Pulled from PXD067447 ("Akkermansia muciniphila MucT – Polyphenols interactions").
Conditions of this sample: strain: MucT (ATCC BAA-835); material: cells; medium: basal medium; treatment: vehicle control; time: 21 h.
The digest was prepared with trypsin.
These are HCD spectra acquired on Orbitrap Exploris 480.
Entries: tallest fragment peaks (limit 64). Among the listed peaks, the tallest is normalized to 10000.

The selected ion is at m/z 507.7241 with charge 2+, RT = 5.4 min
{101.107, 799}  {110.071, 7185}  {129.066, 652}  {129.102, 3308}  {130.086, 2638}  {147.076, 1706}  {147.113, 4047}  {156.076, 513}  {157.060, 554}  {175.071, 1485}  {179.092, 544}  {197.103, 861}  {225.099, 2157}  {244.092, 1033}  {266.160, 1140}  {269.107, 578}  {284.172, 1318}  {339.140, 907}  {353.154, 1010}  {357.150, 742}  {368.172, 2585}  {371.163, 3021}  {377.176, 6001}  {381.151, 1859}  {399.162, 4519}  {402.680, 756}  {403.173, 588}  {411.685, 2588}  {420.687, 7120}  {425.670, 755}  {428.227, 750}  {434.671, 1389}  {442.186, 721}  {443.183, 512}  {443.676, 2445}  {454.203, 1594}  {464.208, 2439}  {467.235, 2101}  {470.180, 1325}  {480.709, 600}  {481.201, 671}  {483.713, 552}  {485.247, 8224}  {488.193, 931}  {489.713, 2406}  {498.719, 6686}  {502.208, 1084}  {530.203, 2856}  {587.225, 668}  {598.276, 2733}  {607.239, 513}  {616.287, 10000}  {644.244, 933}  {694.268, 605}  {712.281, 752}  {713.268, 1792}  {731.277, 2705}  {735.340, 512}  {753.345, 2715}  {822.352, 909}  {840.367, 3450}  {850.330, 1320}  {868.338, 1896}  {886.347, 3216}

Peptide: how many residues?
It contains 10 residues.

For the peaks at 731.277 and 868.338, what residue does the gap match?
Observed difference: 137.061. Matching residue: histidine (H). Residue mass: 137.059.

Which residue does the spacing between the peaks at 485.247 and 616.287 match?
The gap is 131.040, which matches methionine (M), residue mass 131.040.

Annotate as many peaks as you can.
147.113  y1 +K
284.172  y2 +H
428.227  y4 +GS
485.247  y5 +G
616.287  y6 +M
753.345  y7 +H
377.176  y7++
464.208  y9++ +SS
175.071  b2 +SS
399.162  b4 +SH
530.203  b5 +M
587.225  b6 +G
644.244  b7 +G
731.277  b8 +S
868.338  b9 +H
434.671  b9++
129.102  y1-H2O
130.086  y1-NH3
266.160  y2-H2O
467.235  y5-H2O
598.276  y6-H2O
735.340  y7-H2O
368.172  y7-H2O++
411.685  y8-H2O++
157.060  b2-H2O
244.092  b3-H2O
381.151  b4-H2O
713.268  b8-H2O
850.330  b9-H2O
425.670  b9-H2O++
147.076  a2
502.208  a5
498.719  prec-H2O++
197.103  internal SH-CO
225.099  internal SH
269.107  internal HM
339.140  internal GGSH
101.107  imm(K)
110.071  imm(H)

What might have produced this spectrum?
  SSSHMGGSHK - 99%

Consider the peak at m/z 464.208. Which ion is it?
The peak at m/z 464.208 belongs to y9++, i.e. the last 9 residues (SSHMGGSHK), charge 2+.